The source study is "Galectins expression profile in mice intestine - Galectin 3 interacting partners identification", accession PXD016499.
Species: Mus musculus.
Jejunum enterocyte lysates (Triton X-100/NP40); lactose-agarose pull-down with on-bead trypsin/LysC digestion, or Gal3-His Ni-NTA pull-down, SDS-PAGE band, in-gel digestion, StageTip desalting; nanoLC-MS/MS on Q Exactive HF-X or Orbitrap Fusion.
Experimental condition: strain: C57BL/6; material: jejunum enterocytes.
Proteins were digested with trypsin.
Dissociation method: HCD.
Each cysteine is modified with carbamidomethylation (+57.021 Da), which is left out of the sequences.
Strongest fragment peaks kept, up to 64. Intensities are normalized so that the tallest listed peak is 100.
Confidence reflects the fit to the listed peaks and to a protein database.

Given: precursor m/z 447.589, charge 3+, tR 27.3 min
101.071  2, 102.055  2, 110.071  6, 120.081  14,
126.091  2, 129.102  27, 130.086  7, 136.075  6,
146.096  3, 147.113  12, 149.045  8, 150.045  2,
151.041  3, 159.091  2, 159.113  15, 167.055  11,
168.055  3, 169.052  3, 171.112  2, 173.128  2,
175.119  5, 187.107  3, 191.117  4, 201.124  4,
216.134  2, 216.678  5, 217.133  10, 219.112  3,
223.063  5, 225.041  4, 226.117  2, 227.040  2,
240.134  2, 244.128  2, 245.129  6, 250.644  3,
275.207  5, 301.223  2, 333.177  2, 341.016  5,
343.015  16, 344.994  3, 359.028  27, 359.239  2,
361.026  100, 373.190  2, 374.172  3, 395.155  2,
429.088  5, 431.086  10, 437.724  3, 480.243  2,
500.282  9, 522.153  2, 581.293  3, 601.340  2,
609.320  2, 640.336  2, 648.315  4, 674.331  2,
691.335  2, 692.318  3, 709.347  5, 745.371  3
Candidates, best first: no reliable match
Precursor neutral mass: 1339.745 Da